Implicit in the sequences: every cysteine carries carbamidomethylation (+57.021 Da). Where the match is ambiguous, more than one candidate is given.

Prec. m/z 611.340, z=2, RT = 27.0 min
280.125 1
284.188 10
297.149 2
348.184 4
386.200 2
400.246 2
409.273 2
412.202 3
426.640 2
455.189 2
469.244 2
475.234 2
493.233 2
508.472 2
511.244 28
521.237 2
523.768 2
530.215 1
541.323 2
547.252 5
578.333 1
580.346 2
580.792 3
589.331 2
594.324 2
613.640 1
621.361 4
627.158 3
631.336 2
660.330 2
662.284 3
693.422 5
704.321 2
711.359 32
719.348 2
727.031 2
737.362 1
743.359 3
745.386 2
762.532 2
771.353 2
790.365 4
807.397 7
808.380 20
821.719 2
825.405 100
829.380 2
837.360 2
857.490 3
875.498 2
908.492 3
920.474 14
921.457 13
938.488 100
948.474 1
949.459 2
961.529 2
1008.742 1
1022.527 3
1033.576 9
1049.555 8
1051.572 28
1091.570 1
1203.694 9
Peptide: GLIINTVYSNK [confident]
PTMs: none | Elemental formula: C55H92N14O17 | Explained intensity: 73% | Cleavages seen: 7 of 10 | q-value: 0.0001 | Taxon: Periconia digitata | Neutral mass: 1220.665 Da | Specificity: one end was not made by the enzyme
Assigned peaks: 348.184 [y3], 511.244 [y4], 711.359 [y6], 825.405 [y7], 938.488 [y8], 1051.572 [y9], 961.529 [b9], 493.233 [y4-H2O], 297.149 [y5-NH3^2+], 807.397 [y7-H2O], 808.380 [y7-NH3], 920.474 [y8-H2O], 921.457 [y8-NH3], 693.422 [b7-H2O]

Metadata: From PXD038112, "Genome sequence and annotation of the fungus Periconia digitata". Sample species: Periconia digitata. Sample details: strain: Y3 (CNCM I-4278); material: mycelium. The digesting enzyme was trypsin. Mass spectrometer used: timsTOF Pro.